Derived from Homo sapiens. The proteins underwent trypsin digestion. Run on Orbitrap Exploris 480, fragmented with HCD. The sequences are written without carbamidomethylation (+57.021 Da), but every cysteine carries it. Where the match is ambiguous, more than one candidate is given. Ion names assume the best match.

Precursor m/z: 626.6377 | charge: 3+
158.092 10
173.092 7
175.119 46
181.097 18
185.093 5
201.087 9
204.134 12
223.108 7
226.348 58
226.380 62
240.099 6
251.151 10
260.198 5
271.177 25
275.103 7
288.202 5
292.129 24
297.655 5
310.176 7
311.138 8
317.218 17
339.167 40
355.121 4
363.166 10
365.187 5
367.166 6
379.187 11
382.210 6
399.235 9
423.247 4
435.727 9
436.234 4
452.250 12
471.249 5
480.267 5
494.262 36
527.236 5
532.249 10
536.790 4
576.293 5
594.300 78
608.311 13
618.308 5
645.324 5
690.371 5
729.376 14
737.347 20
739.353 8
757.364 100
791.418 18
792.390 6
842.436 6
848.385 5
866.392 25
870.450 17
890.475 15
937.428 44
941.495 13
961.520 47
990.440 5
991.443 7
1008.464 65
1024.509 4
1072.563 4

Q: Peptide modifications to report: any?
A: No, none.

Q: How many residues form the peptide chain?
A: Residue count: 17.

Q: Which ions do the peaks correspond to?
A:
mz,ion
757.364,b7
594.300,b6
1008.464,y9
937.428,y8
494.262,y4
866.392,y7
737.347,y6
870.450,b8
608.311,y5
941.495,b9
379.187,b7++
251.151,b2
201.087,internal-AE
435.727,b8++
739.353,b7-H2O
310.176,y2
991.443,y9-NH3
173.092,internal-AT
848.385,y7-H2O
185.093,internal-PS
576.293,b6-H2O
471.249,b9++
297.655,b6++

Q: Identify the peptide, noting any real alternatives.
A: HLATGNYLAAEENPSYK
Chance of being right: 0.99

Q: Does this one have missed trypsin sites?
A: The peptide contains none.

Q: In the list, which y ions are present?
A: y2, y4, y5, y6, y7, y8 and y9.

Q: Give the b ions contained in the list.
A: b2, b6, b7, b8 and b9.